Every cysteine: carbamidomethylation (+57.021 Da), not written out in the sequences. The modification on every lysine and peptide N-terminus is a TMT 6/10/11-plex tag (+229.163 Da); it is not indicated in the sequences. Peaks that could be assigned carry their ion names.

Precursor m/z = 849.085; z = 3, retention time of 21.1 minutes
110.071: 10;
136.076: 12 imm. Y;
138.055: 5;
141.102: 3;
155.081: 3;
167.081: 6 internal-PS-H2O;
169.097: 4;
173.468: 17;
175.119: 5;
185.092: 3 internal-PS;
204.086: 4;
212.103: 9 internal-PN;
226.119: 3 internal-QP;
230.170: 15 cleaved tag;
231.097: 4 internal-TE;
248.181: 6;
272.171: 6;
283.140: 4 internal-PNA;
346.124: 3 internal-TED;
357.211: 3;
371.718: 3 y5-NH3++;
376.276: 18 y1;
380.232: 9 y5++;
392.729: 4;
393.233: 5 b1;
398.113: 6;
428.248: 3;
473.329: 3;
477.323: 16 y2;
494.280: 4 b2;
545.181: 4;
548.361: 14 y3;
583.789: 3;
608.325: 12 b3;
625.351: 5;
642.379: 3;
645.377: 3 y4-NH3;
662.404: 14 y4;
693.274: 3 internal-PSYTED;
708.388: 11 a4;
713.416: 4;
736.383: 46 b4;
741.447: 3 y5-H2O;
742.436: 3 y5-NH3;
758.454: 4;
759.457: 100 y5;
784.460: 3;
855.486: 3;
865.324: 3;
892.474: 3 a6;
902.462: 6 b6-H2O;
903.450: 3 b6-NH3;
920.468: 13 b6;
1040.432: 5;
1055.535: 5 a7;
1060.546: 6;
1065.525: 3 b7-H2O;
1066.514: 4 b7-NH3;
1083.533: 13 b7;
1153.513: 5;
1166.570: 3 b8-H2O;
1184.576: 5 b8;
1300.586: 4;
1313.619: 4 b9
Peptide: YTNQPSYTEDGDSVPNATK - firm
PTMs: only the fixed ones
Monoisotopic mass: 2544.2386 Da
Bond coverage: 13 of 18
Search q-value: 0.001
Taxon: Chaetomium thermophilum
Residues whose order the peaks leave open: P5-S6, D10-V14

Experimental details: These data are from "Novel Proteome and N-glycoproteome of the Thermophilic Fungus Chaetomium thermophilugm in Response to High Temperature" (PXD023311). The analysed material came from Thermochaetoides thermophila. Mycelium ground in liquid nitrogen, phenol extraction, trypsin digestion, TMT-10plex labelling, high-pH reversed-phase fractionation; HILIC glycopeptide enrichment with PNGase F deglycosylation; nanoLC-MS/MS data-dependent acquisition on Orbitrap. Recorded for this sample: strain: CGMCC 3.17990; material: mycelium; medium: CCM medium; time: 3 days growth; temperature: 30, 50 and 55 °C mixed in one TMT set; fraction: 2. enzyme=trypsin. The measurements used Q Exactive Plus as the mass spectrometer and HCD for fragmentation.